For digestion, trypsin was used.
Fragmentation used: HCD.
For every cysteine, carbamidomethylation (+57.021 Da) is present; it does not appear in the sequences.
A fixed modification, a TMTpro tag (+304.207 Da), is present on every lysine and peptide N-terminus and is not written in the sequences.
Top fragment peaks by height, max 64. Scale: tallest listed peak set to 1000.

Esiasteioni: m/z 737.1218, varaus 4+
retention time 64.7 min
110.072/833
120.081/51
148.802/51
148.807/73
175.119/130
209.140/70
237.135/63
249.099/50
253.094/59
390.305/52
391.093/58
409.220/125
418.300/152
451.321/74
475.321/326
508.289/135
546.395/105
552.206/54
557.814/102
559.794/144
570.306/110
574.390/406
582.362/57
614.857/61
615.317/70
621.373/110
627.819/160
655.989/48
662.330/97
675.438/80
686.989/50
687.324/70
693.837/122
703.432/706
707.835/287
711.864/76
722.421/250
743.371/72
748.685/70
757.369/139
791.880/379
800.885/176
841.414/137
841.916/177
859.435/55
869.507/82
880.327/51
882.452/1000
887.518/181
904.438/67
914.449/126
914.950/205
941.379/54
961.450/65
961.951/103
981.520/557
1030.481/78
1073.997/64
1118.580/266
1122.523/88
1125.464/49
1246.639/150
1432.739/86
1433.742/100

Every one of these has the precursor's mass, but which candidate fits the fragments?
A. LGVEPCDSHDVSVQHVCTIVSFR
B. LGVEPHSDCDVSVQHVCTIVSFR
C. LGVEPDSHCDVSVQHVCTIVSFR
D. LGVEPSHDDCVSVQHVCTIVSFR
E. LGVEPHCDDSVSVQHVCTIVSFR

The peptide is LGVEPSHDDCVSVQHVCTIVSFR (D).

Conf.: 99%
What each peak is:
* 110.07 = Imm-H
* 120.08 = Imm-F
* 175.12 = y1
* 209.14 = int HV-CO
* 237.14 = int HV
* 253.09 = int HD
* 390.31 = a1
* 391.09 = int DDC
* 409.22 = y3
* 418.30 = b1
* 475.32 = b2
* 508.29 = y4
* 546.40 = a3
* 552.21 = int PSHDD
* 559.79 = y9²⁺
* 570.31 = b8²⁺
* 574.39 = b3
* 621.37 = y5
* 627.82 = b9²⁺
* 675.44 = a4
* 686.99 = y17³⁺
* 687.32 = y17³⁺+i
* 703.43 = b4
* 707.84 = b10²⁺
* 722.42 = y6
* 757.37 = b11²⁺
* 791.88 = b12-H2O²⁺
* 800.89 = b12²⁺
* 841.41 = b13-H2O²⁺
* 841.92 = b13-H2O²⁺+i
* 869.51 = b6-H2O
* 882.45 = y7
* 887.52 = b6
* 914.45 = b14²⁺
* 914.95 = b14²⁺+i
* 961.45 = y16²⁺
* 961.95 = y16²⁺+i
* 981.52 = y8
* 1118.58 = y9
* 1246.64 = y10
* 1432.74 = y12
* 1433.74 = y12+i